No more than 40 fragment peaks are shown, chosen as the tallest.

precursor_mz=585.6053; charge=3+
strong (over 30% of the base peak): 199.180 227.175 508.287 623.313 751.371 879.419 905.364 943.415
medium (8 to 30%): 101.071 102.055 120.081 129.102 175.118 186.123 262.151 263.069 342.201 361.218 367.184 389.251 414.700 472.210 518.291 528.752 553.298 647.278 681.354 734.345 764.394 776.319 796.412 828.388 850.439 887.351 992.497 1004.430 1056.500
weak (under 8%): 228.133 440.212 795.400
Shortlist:
- GKGGMTDEEVQDFVSR | firm, 99%
Modifications: none
Elemental formula: C72H115N21O28S
Monoisotopic mass: 1753.7941 Da
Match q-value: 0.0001
Identified fragments:
  751.371 y6
  623.313 y5
  905.364 b9
  508.287 y4
  262.151 y2
  734.345 y6-17
  102.055 E immonium
  361.218 y3
  175.118 y1
  367.184 y6-18(2+)
  120.081 F immonium
  850.439 y7
  776.319 b8
  1004.430 b10
  101.071 Q immonium
  647.278 b7
  887.351 b9-18
  186.123 b2
  228.133 internal-VQ
Probable co-eluting peptide: ILDM(+15.99)YETLR, 2+, precursor 585.30. Ions: b2 227.175, b3 342.201, y3 389.251, y4 518.291, y5 681.354, y6 828.388, y7 943.415, y8 1056.500

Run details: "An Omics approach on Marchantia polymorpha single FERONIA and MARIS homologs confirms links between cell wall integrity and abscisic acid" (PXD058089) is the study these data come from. The sample was prepared from Marchantia polymorpha. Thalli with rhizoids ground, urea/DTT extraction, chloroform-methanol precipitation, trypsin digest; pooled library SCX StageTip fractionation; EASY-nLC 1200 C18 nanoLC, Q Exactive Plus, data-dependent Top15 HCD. Sample details: run type: fraction series; material: thallus with rhizoids; pooled conditions: Tak-1, Tak-2, Mpfer-1, Mpmri-1; extract: strong cation exchange fractionation; fraction: SCX fraction 7. The proteins had been digested by trypsin. Instrument: Q Exactive Plus (fragmentation by HCD).